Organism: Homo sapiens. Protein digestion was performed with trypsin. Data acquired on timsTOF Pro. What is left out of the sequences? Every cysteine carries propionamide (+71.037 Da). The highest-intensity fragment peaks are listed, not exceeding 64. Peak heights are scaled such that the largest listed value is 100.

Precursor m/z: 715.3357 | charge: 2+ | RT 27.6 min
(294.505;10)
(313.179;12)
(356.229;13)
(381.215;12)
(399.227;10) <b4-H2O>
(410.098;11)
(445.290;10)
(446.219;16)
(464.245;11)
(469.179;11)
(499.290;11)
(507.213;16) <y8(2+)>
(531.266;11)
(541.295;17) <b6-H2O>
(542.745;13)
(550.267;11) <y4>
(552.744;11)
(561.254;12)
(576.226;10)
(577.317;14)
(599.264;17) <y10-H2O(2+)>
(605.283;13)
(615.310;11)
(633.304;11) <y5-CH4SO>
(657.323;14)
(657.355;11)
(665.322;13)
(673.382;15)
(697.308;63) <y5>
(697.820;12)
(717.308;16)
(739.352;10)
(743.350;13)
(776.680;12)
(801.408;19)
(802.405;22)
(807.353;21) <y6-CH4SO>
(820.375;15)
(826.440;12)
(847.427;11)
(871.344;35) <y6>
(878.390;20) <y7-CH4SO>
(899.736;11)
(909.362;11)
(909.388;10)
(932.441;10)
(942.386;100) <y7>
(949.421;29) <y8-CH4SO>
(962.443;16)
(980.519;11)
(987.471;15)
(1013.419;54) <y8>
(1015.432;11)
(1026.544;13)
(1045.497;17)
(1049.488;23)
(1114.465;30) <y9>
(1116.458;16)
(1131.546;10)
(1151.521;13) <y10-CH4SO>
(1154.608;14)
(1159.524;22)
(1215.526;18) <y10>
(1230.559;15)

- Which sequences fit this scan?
  ITTTAACM[+15.9949]M[+15.9949]DLR
Reliability: 0.99
Other contenders: none

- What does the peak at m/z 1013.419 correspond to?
  m/z 1013.419, ion y8, the last 8 residues (AACMMDLR), charge 1+.

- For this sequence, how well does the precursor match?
  From the calculated m/z, 715.3278, an error of +11.0 ppm follows.

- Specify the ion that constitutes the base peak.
  Identity of m/z 942.386: y7 - the last 7 residues (ACMMDLR), charge 1+.